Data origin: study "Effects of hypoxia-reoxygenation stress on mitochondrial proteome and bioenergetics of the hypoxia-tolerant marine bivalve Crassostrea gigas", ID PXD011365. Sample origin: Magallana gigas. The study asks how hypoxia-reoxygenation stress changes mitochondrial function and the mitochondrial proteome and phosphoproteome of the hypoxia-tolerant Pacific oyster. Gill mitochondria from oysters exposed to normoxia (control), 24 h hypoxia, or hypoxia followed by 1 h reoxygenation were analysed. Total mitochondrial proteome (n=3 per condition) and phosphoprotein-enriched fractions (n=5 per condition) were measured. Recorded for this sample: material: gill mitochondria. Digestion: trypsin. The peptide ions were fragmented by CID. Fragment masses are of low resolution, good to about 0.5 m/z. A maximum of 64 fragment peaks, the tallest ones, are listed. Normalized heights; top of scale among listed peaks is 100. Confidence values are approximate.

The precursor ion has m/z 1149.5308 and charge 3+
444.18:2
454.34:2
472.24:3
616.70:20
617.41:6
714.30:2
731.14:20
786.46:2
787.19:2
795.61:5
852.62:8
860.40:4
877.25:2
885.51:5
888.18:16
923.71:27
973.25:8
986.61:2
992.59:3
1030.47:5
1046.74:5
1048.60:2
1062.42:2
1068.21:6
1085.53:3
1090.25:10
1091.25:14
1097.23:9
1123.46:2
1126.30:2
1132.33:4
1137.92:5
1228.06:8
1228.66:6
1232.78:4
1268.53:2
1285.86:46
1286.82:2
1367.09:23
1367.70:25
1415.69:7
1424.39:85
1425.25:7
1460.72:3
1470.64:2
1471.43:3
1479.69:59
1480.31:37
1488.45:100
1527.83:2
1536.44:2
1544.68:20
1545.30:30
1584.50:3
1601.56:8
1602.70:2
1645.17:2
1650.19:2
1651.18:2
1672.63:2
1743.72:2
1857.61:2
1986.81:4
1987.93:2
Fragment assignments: 472.24 (b5) | 616.70 (y11²⁺) | 731.14 (y6) | 852.62 (y15²⁺) | 860.40 (b8-NH3) | 885.51 (y8) | 888.18 (y16²⁺) | 923.71 (y17²⁺) | 1046.74 (y19²⁺) | 1090.25 (y20²⁺) | 1091.25 (y29-NH3³⁺ or y29-H2O³⁺) | 1097.23 (y29³⁺) | 1228.06 (y22²⁺) | 1268.53 (b11) | 1285.86 (y23²⁺) | 1367.09 (y24²⁺) | 1424.39 (y25²⁺) | 1460.72 (y13) | 1488.45 (y26²⁺) | 1544.68 (y27²⁺) | 1584.50 (b14-NH3) | 1601.56 (b14) | 1602.70 (b14 13C) | 1672.63 (b15) | 1743.72 (b16) | 1986.81 (b18) | 1987.93 (b18 13C)
Candidates:
1. ASSLIQNYDFESFVAANEPMPSYGPDSPERK - 99%
Mods: none; Elemental formula: C152H224N38O52S; Precursor mass error: -1.9 ppm; Observed mass: 3445.571 Da; Termini: one end was not made by the enzyme; Order not shown by the fragments: A1-S2, S3-L4, F10-E11, F13-V14, N17-E18, P19-M20, P21-Y23, G24-P25, D26-K31